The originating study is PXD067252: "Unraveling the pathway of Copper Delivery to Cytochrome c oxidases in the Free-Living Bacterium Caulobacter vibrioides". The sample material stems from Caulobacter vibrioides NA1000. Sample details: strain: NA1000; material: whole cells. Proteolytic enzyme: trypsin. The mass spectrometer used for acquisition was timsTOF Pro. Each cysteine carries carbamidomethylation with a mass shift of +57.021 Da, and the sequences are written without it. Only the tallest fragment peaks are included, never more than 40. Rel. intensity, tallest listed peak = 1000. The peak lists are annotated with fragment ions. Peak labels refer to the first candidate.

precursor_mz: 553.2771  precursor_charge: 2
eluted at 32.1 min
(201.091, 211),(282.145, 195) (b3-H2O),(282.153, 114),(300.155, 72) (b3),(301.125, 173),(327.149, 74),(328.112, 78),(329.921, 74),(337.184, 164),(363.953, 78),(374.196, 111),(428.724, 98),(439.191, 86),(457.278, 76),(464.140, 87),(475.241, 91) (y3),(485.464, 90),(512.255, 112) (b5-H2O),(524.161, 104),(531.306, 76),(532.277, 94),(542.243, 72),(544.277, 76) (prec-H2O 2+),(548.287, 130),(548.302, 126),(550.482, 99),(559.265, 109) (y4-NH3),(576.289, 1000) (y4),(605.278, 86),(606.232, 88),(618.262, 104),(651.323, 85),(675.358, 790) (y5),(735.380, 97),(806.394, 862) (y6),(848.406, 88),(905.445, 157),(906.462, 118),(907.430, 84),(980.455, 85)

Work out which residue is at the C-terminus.
Arginine (R).

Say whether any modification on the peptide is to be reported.
None to report.

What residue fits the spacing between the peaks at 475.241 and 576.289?
Observed 101.048, residue mass 101.048, matched to threonine (T).

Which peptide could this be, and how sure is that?
#1 EAVMVTWNR - secure, 99%

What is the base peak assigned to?
m/z 576.289 represents y4, namely the last 4 residues (TWNR), charge 1+.

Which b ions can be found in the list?
b3.

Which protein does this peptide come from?
Multidrug resistance ABC transporter, ATP-binding and permease components (CCNA_03533, A0A0H3CF72), residues 252 to 260.